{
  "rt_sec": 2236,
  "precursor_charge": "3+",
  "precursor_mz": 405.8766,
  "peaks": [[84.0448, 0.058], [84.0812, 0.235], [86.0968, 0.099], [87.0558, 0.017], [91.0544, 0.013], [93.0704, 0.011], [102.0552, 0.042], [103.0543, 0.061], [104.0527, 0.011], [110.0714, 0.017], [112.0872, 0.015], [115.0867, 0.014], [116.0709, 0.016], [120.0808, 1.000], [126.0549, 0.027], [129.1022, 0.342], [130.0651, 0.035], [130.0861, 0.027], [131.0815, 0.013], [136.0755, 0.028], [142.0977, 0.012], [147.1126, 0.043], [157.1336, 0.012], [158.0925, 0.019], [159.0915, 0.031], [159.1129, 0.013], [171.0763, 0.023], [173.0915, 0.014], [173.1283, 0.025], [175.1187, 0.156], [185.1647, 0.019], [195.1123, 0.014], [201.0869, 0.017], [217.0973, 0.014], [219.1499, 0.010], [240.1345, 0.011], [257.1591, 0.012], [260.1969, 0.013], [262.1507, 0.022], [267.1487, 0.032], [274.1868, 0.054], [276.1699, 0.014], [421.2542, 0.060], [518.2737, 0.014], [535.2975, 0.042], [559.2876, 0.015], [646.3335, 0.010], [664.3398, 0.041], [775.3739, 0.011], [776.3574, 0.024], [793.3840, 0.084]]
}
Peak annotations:
  175.1187 y1
  274.1868 y2
  421.2542 y3
  535.2975 y4
  664.3398 y5
  793.3840 y6
  158.0925 y1-NH3
  257.1591 y2-NH3
  518.2737 y4-NH3
  646.3335 y5-H2O
  775.3739 y6-H2O
  776.3574 y6-NH3
  267.1487 a2
  276.1699 internal-FK
  84.0448 immonium E-H2O
  84.0812 immonium K-NH3
  87.0558 immonium N
  102.0552 immonium E
  112.0872 immonium R-NH3
  120.0808 immonium F
Candidates, best first:
1. FFKEENFVR | 0.99
Modified residues: none | Calculated mass: 1214.6084 Da | Share of listed intensity explained: 65% | Cleavages seen: 6 of 8 | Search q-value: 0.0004 | From protein: LexA repressor (lexA, A0A0B6ALX5) | Neutral mass: 1214.608 Da

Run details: Organism: Priestia megaterium NBRC 15308 = ATCC 14581. The sample: strain: NBRC 15308 (ATCC 14581). The protease used was trypsin. The mass spectrometer used for acquisition was Q Exactive.